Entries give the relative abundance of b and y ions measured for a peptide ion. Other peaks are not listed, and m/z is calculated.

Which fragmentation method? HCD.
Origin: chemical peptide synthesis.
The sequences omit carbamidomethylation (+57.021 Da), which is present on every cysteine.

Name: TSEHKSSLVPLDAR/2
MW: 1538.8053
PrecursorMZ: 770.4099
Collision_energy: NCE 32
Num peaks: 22
175.119 9 y1
189.087 2 b2
246.156 93 y2
318.130 1 b3
361.183 4 y3
455.188 28 b4
474.267 1 y4
543.319 5 y10 2+
571.320 49 y5
583.283 33 b5
611.849 27 y11 2+
670.388 12 y6
676.370 4 y12 2+
719.886 4 y13 2+
757.348 3 b7
783.472 11 y7
870.504 27 y8
957.536 100 y9
969.500 24 b9
1085.631 39 y10
1222.690 5 y11
1294.664 11 b12

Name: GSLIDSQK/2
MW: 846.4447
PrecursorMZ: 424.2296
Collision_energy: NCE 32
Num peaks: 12
145.061 15 b2
147.113 18 y1
258.145 22 b3
275.171 10 y2
295.661 1 y5 2+
352.203 2 y6 2+
362.203 46 y3
477.230 93 y4
573.288 4 b6
590.314 100 y5
703.398 25 y6
790.430 1 y7

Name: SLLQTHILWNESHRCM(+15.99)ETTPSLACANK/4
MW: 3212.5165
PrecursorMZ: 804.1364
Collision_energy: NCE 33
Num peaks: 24
147.113 23 y1
201.123 91 b2
261.156 41 y2
314.207 18 b3
332.193 27 y3
430.718 44 y8 2+
492.223 51 y4
543.314 7 b5
563.261 49 y5
676.345 32 y6
680.373 21 b6
763.377 51 y7
793.457 25 b7
860.429 100 y8
906.541 18 b8
939.916 13 y16 2+
961.477 15 y9
967.446 5 y24 3+
1004.438 6 y17 2+
1005.141 4 y25 3+
1061.459 5 y18 2+
1062.525 9 y10
1154.499 12 y19 2+
1211.041 7 y20 2+

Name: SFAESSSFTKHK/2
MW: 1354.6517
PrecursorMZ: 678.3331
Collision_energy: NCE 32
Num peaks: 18
147.113 16 y1
235.108 100 b2
284.172 31 y2
306.145 42 b3
412.267 9 y3
435.187 9 b4
461.243 7 y8 2+
513.314 12 y4
525.764 10 y9 2+
561.283 33 y10 2+
609.251 4 b6
634.817 11 y11 2+
660.383 8 y5
747.415 20 y6
834.447 24 y7
921.479 69 y8
1050.521 39 y9
1121.559 62 y10